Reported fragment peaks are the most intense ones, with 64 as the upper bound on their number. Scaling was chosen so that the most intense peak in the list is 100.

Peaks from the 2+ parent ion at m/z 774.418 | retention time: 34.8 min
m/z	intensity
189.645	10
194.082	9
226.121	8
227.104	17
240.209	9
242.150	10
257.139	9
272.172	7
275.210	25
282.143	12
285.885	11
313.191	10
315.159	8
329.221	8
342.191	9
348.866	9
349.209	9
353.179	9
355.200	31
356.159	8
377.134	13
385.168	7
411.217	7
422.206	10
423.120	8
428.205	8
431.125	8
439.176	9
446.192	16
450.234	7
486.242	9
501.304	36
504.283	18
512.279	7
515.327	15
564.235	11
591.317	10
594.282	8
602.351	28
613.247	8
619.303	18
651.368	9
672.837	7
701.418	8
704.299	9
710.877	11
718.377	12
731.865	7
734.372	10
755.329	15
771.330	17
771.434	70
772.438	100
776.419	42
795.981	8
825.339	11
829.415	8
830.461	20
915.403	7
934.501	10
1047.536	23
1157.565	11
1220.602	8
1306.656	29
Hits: {"KIDFDVEVTPEKK": "99%"}
Modifications: none
Molecular formula: C70H114N16O23
Cleavages seen: 8 of 12
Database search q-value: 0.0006
Neutral mass: 1546.821 Da
Peaks accounted for:
mz,ion
501.30,y4
355.20,internal PEK
1306.66,y11
602.35,y5
275.21,y2
1047.54,b9
830.46,y7
619.30,b5
504.28,b4
718.38,b6
591.32,a5
829.42,b7-H2O
701.42,y6
329.22,a3

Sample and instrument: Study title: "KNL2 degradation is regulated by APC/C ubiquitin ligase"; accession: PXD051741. The sample is from Arabidopsis thaliana. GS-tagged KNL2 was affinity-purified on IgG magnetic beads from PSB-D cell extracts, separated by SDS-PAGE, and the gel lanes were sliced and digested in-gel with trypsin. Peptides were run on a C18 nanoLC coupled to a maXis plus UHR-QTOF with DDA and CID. Protease used: trypsin. Instrument: maXis.